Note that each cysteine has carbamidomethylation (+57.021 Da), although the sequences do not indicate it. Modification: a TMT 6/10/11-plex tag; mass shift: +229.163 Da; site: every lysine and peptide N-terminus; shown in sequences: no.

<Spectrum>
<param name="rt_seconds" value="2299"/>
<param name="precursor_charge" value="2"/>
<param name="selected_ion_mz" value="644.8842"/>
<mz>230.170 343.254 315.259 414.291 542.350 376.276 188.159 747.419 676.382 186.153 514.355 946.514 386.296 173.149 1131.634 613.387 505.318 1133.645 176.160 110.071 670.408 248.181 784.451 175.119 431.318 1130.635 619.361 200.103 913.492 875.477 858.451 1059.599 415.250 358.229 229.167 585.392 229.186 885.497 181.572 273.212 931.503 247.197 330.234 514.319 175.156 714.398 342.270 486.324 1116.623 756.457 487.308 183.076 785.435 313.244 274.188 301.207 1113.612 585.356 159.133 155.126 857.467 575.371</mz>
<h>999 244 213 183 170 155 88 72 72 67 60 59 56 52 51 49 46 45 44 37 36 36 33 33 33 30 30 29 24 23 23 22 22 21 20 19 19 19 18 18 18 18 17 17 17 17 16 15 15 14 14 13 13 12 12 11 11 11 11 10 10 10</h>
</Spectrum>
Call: LAQAGNEK 0.99
Modified residues: only the fixed ones | Molecular formula: C50[13C]8H99N13[15N]2O17 | Monoisotopic mass: 1287.7552 Da | Explained intensity: 74% | Order taken from the database: none
Labelled peaks:
internal AQ: 200.103
whole tag: 230.170
a1: 315.259
b1: 343.254
y1: 376.276
a2: 386.296
b2: 414.291
y2-H2O: 487.308
y2: 505.318
a3: 514.355
b3: 542.350
a4: 585.392
b4: 613.387
y3: 619.361
b5: 670.408
y4: 676.382
y5: 747.419
a6: 756.457
b6: 784.451
y6-H2O: 857.467
y6-NH3: 858.451
y6: 875.477
a7: 885.497
b7: 913.492
y7: 946.514

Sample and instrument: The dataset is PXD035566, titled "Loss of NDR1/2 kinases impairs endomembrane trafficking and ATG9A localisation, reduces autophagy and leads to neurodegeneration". The sample analysed here came from Mus musculus. Recorded for this sample: strain: C57BL/6J background; material: hippocampus; time: postnatal day 20; extract: total proteome (phospho-enrichment flow-through), high-pH reversed-phase fraction; tmt mix: 5 control and 5 Ndr1/2 double knockout hippocampi; fraction: high-pH fraction 4. Cleavage enzyme: trypsin. Precursors were fragmented using HCD; instrument: Orbitrap Eclipse.